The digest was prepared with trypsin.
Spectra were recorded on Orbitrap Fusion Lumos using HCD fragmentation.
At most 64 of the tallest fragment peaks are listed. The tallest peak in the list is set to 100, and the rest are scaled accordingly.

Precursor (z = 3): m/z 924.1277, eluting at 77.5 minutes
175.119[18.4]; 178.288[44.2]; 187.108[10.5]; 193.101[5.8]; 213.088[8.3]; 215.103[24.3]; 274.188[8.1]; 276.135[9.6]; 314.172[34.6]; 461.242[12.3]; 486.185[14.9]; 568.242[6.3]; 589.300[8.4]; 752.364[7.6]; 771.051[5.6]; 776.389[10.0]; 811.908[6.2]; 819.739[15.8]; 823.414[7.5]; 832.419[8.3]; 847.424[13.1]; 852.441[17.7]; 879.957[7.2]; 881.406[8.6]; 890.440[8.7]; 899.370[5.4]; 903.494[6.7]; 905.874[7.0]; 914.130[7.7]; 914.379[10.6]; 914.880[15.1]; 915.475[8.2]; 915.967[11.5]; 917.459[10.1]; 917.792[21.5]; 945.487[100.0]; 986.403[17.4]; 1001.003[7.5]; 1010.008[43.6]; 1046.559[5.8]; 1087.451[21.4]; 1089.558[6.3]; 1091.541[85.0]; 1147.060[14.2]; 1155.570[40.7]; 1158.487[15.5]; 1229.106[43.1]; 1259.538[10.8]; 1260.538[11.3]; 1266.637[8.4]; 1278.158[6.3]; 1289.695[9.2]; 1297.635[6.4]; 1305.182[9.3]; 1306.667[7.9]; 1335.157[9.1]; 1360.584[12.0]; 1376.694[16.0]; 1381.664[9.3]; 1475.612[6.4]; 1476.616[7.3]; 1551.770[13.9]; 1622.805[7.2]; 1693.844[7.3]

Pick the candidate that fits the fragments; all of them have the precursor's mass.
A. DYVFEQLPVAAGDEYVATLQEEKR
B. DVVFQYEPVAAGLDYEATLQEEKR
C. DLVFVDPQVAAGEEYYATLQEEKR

B, which is DVVFQYEPVAAGLDYEATLQEEKR.

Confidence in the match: almost certain
Labelled peaks:
945.487	y17(2+)
1091.541	y19(2+)
1010.008	y18(2+)
1229.106	y21(2+)
1155.570	y20(2+)
314.172	b3
215.103	b2
175.119	y1
819.739	y21(3+)
1147.060	y20-NH3(2+)
1551.770	y13
847.424	y15(2+)
461.242	b4
187.108	a2
776.389	y13(2+)
276.135	internal FQ
1381.664	y11
881.406	b7
589.300	b5
1266.637	y10
752.364	b6
1001.003	y18-H2O(2+)
1693.844	y15
1622.805	y14
903.494	y7
568.242	internal FQYE
811.908	y14(2+)